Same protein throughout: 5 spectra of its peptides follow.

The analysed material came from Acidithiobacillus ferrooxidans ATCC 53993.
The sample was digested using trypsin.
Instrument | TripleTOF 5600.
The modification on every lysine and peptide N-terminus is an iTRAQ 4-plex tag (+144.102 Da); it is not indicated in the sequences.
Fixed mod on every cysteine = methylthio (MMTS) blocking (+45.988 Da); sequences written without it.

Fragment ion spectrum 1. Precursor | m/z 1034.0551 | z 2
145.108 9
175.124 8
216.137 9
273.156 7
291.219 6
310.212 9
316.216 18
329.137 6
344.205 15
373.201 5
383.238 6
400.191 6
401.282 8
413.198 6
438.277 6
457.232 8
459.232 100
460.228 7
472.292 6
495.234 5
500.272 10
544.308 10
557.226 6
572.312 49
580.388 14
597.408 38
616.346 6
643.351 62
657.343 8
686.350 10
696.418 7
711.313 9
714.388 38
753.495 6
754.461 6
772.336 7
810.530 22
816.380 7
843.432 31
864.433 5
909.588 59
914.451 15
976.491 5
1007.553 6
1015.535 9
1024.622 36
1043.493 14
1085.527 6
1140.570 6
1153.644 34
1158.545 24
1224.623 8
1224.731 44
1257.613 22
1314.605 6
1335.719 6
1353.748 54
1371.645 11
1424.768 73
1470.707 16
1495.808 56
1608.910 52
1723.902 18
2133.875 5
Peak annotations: 401.282 (y3) | 597.408 (y5) | 753.495 (y7) | 810.530 (y8) | 909.588 (y9) | 1024.622 (y10) | 1153.644 (y11) | 1353.748 (y13) | 1424.768 (y14) | 1495.808 (y15) | 1608.910 (y16) | 1723.902 (y17) | 344.205 (b3) | 459.232 (b4) | 572.312 (b5) | 643.351 (b6) | 714.388 (b7) | 843.432 (b8) | 1043.493 (b10) | 1158.545 (b11) | 1257.613 (b12) | 1314.605 (b13) | 1371.645 (b14) | 1470.707 (b15) | 580.388 (y5-NH3) | 1335.719 (y13-H2O) | 316.216 (a3) | 310.212 (PVL internal) | 145.108 (whole tag)
Match: AGADLAAEAEDVGGVPVLIR (99%)

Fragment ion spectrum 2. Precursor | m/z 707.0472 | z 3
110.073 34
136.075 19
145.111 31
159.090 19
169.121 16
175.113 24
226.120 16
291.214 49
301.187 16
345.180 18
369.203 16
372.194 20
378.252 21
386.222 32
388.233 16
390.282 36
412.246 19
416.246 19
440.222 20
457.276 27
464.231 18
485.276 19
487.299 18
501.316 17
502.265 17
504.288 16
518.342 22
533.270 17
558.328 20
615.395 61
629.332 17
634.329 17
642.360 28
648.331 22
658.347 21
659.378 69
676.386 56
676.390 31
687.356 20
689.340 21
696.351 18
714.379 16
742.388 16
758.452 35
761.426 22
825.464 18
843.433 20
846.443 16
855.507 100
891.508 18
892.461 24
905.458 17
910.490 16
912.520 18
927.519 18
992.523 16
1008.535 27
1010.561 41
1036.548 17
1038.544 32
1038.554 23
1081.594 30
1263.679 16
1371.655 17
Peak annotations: 487.299 (y4) | 558.328 (y5) | 659.378 (y6) | 758.452 (y7) | 855.507 (y8) | 1081.594 (y10) | 676.390 (b4) | 910.490 (b6) | 1038.554 (b7) | 642.360 (y6-NH3) | 843.433 (b14-H2O²⁺) | 1010.561 (a7) | 145.111 (whole tag)
Match: LRFDFSQPEPVTAAQLR (99%)

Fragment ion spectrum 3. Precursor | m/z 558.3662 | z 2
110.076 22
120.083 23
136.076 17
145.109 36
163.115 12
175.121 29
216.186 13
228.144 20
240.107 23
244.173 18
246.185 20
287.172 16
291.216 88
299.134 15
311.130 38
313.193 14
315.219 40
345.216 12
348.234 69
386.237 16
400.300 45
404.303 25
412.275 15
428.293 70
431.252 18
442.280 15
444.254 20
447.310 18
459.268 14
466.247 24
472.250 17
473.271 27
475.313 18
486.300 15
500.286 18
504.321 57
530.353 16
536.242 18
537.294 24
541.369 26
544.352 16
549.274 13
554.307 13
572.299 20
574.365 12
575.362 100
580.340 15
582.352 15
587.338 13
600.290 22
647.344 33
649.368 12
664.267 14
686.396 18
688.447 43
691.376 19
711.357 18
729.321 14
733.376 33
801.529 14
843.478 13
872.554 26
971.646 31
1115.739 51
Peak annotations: 291.216 (y1) | 348.234 (y2) | 447.310 (y3) | 504.321 (y4) | 575.362 (y5) | 688.447 (y6) | 801.529 (y7) | 872.554 (y8) | 315.219 (b2) | 428.293 (b3) | 216.186 (a1) | 400.300 (a3) | 1115.739 (precursor) | 145.109 (whole tag)
Match: VALIAGVGK (99%)

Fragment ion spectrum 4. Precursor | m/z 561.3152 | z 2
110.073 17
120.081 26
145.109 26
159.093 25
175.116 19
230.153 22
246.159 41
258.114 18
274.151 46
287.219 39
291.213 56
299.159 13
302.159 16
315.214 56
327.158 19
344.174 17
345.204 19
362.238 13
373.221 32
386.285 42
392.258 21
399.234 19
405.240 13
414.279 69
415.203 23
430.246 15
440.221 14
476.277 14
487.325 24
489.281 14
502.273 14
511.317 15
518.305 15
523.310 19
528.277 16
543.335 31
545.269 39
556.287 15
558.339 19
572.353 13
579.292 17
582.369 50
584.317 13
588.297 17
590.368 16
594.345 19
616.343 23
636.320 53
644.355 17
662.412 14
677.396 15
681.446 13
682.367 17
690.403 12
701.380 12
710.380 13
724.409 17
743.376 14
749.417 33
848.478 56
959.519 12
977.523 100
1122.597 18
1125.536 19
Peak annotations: 175.116 (y1) | 636.320 (y5) | 749.417 (y6) | 848.478 (y7) | 274.151 (b1) | 373.221 (b2) | 543.335 (b4) | 690.403 (b5) | 344.174 (y2-NH3) | 415.203 (y3-NH3) | 246.159 (a1) | 120.081 (immonium F) | 159.093 (immonium W) | 145.109 (whole tag)
Match: EVIGFAWR (99%)

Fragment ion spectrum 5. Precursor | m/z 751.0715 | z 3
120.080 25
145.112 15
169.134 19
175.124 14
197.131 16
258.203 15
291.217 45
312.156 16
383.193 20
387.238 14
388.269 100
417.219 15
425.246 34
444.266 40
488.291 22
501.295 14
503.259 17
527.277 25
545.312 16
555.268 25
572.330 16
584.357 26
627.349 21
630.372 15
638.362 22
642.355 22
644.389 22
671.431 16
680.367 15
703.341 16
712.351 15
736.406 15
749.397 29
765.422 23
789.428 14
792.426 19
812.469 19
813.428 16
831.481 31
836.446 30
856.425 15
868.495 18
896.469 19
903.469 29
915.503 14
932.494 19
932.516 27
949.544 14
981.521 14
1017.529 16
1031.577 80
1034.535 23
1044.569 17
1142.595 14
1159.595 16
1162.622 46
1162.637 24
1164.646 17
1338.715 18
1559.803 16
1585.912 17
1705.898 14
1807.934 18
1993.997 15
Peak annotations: 644.389 (y5) | 1044.569 (y9) | 1159.595 (y10) | 1559.803 (y14) | 1807.934 (y16) | 1993.997 (y18) | 444.266 (b3) | 545.312 (b4) | 749.397 (b6) | 896.469 (b7) | 627.349 (y5-NH3) | 813.428 (y7-NH3) | 1142.595 (y10-NH3) | 1338.715 (y12-NH3) | 312.156 (PVD internal) | 120.080 (immonium F)
Match: LADTFGFPVDLTADIARER (99%)

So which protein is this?
Alanine--tRNA ligase (alaS, A0A2W1KHL8).

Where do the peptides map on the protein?
EVIGFAWR (104-111), LADTFGFPVDLTADIARER (392-410), LRFDFSQPEPVTAAQLR (595-611), AGADLAAEAEDVGGVPVLIR (758-777), VALIAGVGK (813-821).

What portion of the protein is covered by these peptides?
73 of 877 residues covered (8%).